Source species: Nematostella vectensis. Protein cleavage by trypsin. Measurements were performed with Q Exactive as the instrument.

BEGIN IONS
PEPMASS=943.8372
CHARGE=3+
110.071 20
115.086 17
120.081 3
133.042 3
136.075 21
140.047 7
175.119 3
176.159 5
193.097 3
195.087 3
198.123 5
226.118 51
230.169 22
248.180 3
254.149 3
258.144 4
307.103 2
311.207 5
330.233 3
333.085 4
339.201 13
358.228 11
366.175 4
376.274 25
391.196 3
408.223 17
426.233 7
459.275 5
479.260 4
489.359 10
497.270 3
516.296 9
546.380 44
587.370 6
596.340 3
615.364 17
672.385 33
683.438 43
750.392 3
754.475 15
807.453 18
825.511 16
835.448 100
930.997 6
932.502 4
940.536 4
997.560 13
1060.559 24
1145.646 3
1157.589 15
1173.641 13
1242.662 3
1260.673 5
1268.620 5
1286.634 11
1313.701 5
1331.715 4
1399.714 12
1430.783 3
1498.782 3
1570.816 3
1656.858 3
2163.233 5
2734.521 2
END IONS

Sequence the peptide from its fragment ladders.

With a charge of 3+, the precursor at m/z 943.8372 amounts to 2828.490 Da as a neutral molecule.

y ions read from the C-terminal end; the starting point is water plus a proton (19.018):
y1 376.274: +357.256 = K(+229.16)
y2 489.359: +113.085 = L/I
y3 546.380: +57.021 = G
y4 683.438: +137.058 = H
y5 754.475: +71.037 = A
y6 825.511: +71.036 = A
y7 940.536: +115.025 = D
y8 997.560: +57.024 = G
y9 1157.589: +160.029 = C(+57.02)
y10 1286.634: +129.045 = E
y11 1399.714: +113.080 = L/I
y12 1498.782: +99.068 = V
y14 1656.858: +158.076 = perhaps A + S, or G + T (order unknown)
From the last y ion to the whole peptide (MH+): 1172.64 = an open gap

b ions read from the N-terminal end; the starting point is a proton (1.007):
b1 358.228: +357.221 = Q with the terminal +229.16
b2 459.275: +101.047 = T
b3 516.296: +57.021 = G
b4 615.364: +99.068 = V
b5 672.385: +57.021 = G
b6 835.448: +163.063 = Y
b7 932.502: +97.054 = P
b8 1060.559: +128.057 = Q
b9 1173.641: +113.082 = L/I
b10 1260.673: +87.032 = S
b11 1331.715: +71.042 = A
b12 1430.783: +99.068 = V

The match is the peptide (tmt)-QTGVGYPQISAVLEC(cam)GDAAHGLK(tmt). Its calculated mass is 2828.490 Da. Note that the steps do not separate L from I.

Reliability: secure, 99%
Fragment annotation:
110.071,Imm-H
133.042,Imm-C(cam)
136.075,Imm-Y
195.087,HG internal
198.123,PQ-CO internal
226.118,PQ internal
230.169,whole tag
258.144,TGV internal
330.233,a_1
333.085,C(cam)GD internal
339.201,PQI internal
358.228,b_1
376.274,y_1
426.233,PQIS internal
459.275,b_2
489.359,y_2
497.270,PQISA internal
516.296,b_3
546.380,y_3
587.370,a_4
596.340,PQISAV internal
615.364,b_4
672.385,b_5
683.438,y_4
754.475,y_5
807.453,a_6
825.511,y_6
835.448,b_6
932.502,b_7
940.536,y_7
997.560,y_8
1060.559,b_8
1145.646,a_9
1157.589,y_9
1173.641,b_9
1242.662,b_10-H2O
1260.673,b_10
1268.620,y_10-H2O
1286.634,y_10
1313.701,b_11-H2O
1331.715,b_11
1399.714,y_11
1430.783,b_12
1498.782,y_12
1656.858,y_14